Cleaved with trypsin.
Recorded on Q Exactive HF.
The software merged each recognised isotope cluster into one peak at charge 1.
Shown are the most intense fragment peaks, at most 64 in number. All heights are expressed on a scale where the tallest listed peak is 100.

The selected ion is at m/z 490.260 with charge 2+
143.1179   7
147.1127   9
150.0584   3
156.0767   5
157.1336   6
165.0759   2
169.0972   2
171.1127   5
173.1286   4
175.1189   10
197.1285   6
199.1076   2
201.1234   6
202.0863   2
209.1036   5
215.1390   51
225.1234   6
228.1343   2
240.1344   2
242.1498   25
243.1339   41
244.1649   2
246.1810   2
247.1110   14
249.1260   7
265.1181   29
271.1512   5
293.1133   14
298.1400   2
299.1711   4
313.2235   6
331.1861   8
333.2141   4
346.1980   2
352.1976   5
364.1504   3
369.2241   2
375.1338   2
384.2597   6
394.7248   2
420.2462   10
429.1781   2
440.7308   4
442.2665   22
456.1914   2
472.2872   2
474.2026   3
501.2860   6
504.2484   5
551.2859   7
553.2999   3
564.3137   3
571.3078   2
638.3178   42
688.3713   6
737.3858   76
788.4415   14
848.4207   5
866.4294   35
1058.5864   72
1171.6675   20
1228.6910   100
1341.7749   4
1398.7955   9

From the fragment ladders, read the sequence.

Since the precursor at m/z 490.260 has charge 2+, its neutral mass is 978.505 Da.

In the y series, reading runs from the C-terminus and begins at water plus a proton (19.018):
y1 147.1127: +128.0949 = K
y2 246.1810: +99.0683 = V
y3 333.2141: +87.0331 = S
y4 420.2462: +87.0321 = S
y5 551.2859: +131.0397 = M
y6 638.3178: +87.0319 = S
y7 737.3858: +99.0680 = V
y8 866.4294: +129.0436 = E
From: last y ion; to: whole peptide (MH+); difference: 113.08 = L/I

The peptide in the match is IEVSMSSVK, at 978.506 Da by calculation. These steps cannot tell L from I.

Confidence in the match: 0.99
Fragment annotation:
- y7, 737.3858
- a2, 215.1390
- y6, 638.3178
- b2, 243.1339
- y8, 866.4294
- y4, 420.2462
- y1, 147.1127
- y5, 551.2859
- b2-H2O, 225.1234
- y8-H2O, 848.4207
- y3, 333.2141
- y2, 246.1810